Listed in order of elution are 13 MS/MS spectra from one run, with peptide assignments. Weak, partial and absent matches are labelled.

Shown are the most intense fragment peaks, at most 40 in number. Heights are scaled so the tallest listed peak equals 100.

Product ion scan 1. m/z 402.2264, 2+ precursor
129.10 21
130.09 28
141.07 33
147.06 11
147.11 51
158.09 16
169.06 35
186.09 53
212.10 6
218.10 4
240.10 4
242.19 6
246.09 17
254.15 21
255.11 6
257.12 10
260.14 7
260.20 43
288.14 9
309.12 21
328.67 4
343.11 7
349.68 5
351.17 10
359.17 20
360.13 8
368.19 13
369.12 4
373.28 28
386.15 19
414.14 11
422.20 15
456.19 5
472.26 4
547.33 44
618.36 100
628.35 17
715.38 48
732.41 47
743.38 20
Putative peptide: ANAC(+71.04)ILK
Reliability: 0.75
Next best: none
Identified fragments: 147.11 (y1), 260.20 (y2), 373.28 (y3), 547.33 (y4), 618.36 (y5), 732.41 (y6), 186.09 (b2), 257.12 (b3), 129.10 (y1-H2O), 130.09 (y1-NH3), 242.19 (y2-H2O), 715.38 (y6-NH3), 169.06 (b2-NH3), 240.10 (b3-NH3), 414.14 (b4-NH3), 158.09 (a2), 218.10 (AC(+71.04)-CO internal), 246.09 (AC(+71.04) internal), 260.14 (C(+71.04)I-CO internal), 288.14 (C(+71.04)I internal), 359.17 (AC(+71.04)I internal), 360.13 (NAC(+71.04) internal), 472.26 (AC(+71.04)IL internal)

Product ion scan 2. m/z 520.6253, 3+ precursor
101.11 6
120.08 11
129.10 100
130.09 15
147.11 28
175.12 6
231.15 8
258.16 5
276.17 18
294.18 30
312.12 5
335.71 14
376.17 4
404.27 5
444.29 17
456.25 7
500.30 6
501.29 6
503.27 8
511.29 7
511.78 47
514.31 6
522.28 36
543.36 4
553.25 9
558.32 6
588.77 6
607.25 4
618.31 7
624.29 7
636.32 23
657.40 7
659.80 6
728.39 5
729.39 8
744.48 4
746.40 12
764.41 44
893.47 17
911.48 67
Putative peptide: KATASVSQENVGVIR selected as M+1
Reliability: 0.90
Next best: none
Share of listed intensity explained: 7%
Identified fragments: 175.12 (y1), 444.29 (y4), 543.36 (y5), 657.40 (y6), 558.32 (b6), 101.11 (a1)

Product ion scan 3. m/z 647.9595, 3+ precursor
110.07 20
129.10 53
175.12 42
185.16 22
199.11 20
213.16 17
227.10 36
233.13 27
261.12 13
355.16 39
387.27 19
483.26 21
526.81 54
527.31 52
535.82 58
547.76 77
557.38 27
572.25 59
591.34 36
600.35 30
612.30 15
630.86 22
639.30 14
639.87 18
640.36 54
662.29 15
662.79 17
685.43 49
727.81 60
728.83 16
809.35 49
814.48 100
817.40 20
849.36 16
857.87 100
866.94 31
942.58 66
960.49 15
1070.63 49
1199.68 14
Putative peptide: GGIPYMNDHPMHC(+71.04)SRR
Reliability: 0.35
Next best: none
Identified fragments: 175.12 (y1), 547.76 (y8++), 662.29 (y10++), 727.81 (y11++), 809.35 (y12++), 857.87 (y13++), 572.25 (y13+++), 849.36 (y13-NH3++), 110.07 (Imm-H), 662.79 (y10++ 13C)

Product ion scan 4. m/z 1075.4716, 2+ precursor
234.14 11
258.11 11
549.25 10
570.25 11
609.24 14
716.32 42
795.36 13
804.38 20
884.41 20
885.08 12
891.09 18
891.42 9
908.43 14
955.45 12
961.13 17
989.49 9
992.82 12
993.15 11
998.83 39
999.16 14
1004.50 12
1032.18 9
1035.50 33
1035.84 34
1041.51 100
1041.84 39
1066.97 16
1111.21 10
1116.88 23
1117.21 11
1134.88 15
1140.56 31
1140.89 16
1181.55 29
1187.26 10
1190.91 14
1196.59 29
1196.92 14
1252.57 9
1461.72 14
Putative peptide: RYC(+71.04)DSVISGAEAYDDEASK
Reliability: 0.35
Next best: none
Identified fragments: 234.14 (y2), 549.25 (y5), 609.24 (b4), 795.36 (b6), 908.43 (b7), 1252.57 (b11), 891.42 (b7-NH3), 1066.97 (precursor-NH3++)

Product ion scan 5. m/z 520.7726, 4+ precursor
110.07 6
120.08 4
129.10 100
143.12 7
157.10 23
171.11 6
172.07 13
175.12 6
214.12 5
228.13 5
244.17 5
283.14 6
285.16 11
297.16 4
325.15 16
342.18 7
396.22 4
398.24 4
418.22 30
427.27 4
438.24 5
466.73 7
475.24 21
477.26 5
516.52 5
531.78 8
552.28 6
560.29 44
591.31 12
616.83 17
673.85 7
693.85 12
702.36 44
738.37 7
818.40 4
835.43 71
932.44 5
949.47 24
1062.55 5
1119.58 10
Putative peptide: none found

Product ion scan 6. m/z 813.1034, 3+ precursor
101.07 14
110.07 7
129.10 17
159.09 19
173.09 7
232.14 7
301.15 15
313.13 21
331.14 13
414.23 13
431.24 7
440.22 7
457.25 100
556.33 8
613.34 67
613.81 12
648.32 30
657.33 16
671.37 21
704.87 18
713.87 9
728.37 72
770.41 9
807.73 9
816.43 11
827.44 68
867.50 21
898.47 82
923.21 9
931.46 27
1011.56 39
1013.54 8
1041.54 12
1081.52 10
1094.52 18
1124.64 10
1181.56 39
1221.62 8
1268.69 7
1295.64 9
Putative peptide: TAQLKEPVC(+71.04)QGSLLAVDGVPGAGR
Reliability: 0.90
Next best: none
Share of listed intensity explained: 74%
Identified fragments: 232.14 (y2), 457.25 (y5), 613.34 (y7), 728.37 (y8), 827.44 (y9), 898.47 (y10), 1011.56 (y11), 1124.64 (y12), 1268.69 (y14), 173.09 (b2), 301.15 (b3), 414.23 (b4), 671.37 (b6), 867.50 (b8), 1041.54 (b9), 613.81 (b11++), 657.33 (b12++), 713.87 (b13++), 770.41 (b14++), 440.22 (y5-NH3), 1295.64 (b12-H2O), 648.32 (b12-H2O++), 704.87 (b13-H2O++), 101.07 (Imm-Q)

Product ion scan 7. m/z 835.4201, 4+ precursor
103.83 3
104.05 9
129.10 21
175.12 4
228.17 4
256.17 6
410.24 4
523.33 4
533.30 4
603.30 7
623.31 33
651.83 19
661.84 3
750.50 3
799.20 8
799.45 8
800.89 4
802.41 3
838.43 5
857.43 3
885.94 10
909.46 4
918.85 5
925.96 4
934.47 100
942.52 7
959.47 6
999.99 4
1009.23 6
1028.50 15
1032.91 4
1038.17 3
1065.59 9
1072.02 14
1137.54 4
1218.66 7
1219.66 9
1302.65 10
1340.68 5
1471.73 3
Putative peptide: VKPGAIAIAEDMSGMPGLC(+71.04)RPVDEGGIGFSHR
Reliability: 0.35
Next best: none
Identified fragments: 175.12 (y1), 603.30 (y5), 959.47 (y9), 800.89 (y14++), 857.43 (y15++), 885.94 (y16++), 934.47 (y17++), 623.31 (y17+++), 999.99 (y18++), 1028.50 (y19++), 1072.02 (y20++), 1137.54 (y21++), 228.17 (b2), 750.50 (b8), 1065.59 (b11), 533.30 (b11++), 1340.68 (b14), 1471.73 (b15), 925.96 (y17-NH3++), 661.84 (b14-H2O++), 256.17 (AIA internal), 410.24 (PGAIA internal), 523.33 (PGAIAI internal), 104.05 (Imm-M)

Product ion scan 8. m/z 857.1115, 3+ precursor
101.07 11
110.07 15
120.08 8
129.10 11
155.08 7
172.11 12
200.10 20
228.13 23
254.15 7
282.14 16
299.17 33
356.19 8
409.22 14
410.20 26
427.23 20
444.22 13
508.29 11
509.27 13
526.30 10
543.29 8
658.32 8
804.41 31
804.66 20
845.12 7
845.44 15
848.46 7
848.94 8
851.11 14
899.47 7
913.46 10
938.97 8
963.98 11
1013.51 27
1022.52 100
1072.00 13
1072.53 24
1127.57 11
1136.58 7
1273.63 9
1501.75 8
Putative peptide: QAVQVPAFQVDINLNRGEFSHTV
Reliability: 0.90
Next best: none
Share of listed intensity explained: 70%; Cleavage: one end was not made by the enzyme
Identified fragments: 356.19 (y3), 1273.63 (y11), 1501.75 (y13), 1022.52 (y18++), 200.10 (b2), 299.17 (b3), 427.23 (b4), 526.30 (b5), 1013.51 (y18-H2O++), 1127.57 (y20-NH3++), 282.14 (b3-NH3), 409.22 (b4-H2O), 410.20 (b4-NH3), 508.29 (b5-H2O), 509.27 (b5-NH3), 101.07 (a1), 172.11 (a2), 851.11 (precursor-H2O+++), 228.13 (VQ internal), 444.22 (PAFQ internal), 543.29 (PAFQV internal), 658.32 (PAFQVD internal), 110.07 (Imm-H), 120.08 (Imm-F)

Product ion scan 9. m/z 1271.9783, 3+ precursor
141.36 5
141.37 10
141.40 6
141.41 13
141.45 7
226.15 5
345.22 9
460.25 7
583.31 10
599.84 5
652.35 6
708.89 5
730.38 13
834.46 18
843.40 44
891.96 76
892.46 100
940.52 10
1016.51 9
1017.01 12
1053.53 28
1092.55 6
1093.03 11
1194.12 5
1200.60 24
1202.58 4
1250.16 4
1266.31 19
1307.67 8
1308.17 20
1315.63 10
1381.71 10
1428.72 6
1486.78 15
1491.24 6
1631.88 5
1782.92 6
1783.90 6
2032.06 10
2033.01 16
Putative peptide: EAHRLNIPVC(+71.04)VLVDTNADPKEIDFPIPGNDDAVR
Reliability: 0.35
Next best: none
Identified fragments: 345.22 (y3), 460.25 (y4), 843.40 (y8), 1053.53 (y10), 1200.60 (y11), 1315.63 (y12), 1428.72 (y13), 1782.92 (y16), 891.96 (y16++), 834.46 (b7), 652.35 (b11++), 708.89 (b12++), 2032.06 (b18), 1016.51 (b18++), 1250.16 (b22++), 1307.67 (b23++), 1266.31 (precursor-NH3+++), 226.15 (PK internal), 583.31 (PKEID internal), 730.38 (PKEIDF internal), 892.46 (y16++ 13C), 1017.01 (b18++ 13C), 1308.17 (b23++ 13C)

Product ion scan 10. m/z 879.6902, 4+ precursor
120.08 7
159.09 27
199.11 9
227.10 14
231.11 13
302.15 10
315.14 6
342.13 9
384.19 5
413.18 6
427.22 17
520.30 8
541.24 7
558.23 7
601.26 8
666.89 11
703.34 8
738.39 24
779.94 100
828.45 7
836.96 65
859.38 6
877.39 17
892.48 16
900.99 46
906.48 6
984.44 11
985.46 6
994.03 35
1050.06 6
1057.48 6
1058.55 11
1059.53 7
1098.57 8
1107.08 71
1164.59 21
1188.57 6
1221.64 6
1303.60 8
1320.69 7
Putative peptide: FTAPASQC(+71.04)PTIDPEWQNPEGVSLSAILFGGRR
Reliability: 0.40
Next best: none
Identified fragments: 666.89 (y13++), 779.94 (y15++), 520.30 (y15+++), 836.96 (y16++), 900.99 (y17++), 994.03 (y18++), 1058.55 (y19++), 1107.08 (y20++), 738.39 (y20+++), 1164.59 (y21++), 703.34 (b7), 877.39 (b8), 1188.57 (b11), 1303.60 (b12), 828.45 (y16-NH3++), 892.48 (y17-NH3++), 1098.57 (y20-NH3++), 231.11 (b2-H2O), 302.15 (b3-H2O), 859.38 (b8-H2O), 1057.48 (b10-H2O), 199.11 (PT internal), 227.10 (PE internal), 315.14 (WQ internal), 342.13 (DPE internal), 384.19 (PASQ internal), 413.18 (PEW internal), 427.22 (PTID internal), 541.24 (PEWQ internal), 120.08 (Imm-F), 159.09 (Imm-W)

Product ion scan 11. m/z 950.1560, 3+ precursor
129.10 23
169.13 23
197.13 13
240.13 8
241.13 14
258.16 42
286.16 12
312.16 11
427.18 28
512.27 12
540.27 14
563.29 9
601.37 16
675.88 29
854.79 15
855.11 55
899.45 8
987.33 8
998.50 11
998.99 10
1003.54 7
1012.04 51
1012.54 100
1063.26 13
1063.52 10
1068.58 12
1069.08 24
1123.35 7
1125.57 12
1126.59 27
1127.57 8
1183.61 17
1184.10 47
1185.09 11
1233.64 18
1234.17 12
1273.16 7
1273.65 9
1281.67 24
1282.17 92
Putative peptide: unassigned

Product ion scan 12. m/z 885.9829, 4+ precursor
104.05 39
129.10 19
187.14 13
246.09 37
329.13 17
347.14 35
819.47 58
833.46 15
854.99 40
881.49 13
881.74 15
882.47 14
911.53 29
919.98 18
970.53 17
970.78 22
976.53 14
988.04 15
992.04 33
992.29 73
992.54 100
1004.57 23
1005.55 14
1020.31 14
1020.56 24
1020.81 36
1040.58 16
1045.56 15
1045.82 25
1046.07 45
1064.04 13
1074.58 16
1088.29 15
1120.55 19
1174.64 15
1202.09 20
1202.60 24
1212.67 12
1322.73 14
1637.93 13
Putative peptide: none found

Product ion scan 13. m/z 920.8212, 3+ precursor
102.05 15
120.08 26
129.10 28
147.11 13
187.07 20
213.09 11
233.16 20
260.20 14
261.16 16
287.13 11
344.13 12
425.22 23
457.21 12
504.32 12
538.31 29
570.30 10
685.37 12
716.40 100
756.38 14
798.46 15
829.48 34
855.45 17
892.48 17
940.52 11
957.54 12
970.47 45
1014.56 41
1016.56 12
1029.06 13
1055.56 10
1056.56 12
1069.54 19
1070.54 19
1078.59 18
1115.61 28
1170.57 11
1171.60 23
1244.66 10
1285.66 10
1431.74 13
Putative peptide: IKPVDVASELSTSFLDYSMSVIISR selected as M+3
Reliability: 0.60
Next best: none
Identified fragments: 892.48 (y8), 1055.56 (y9), 1170.57 (y10), 102.05 (Imm-E), 120.08 (Imm-F), 1056.56 (y9 13C)

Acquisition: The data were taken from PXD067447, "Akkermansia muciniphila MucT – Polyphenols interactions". This one is from Akkermansia muciniphila ATCC BAA-835. The study examines how the gut bacterium Akkermansia muciniphila MucT adapts at the proteome level to dietary proanthocyanidins, with attention to iron acquisition and xenosiderophore uptake. Cultures were grown in basal medium with cranberry PACs, grape skin PACs, urolithin A or a vehicle control, in triplicate, and harvested after 12 and 21 hours. Sample details: strain: MucT (ATCC BAA-835); material: cells; medium: basal medium; treatment: vehicle control; time: 12 h. Digest: trypsin. Mass spectrometer: Orbitrap Exploris 480. Fragmentation method: HCD.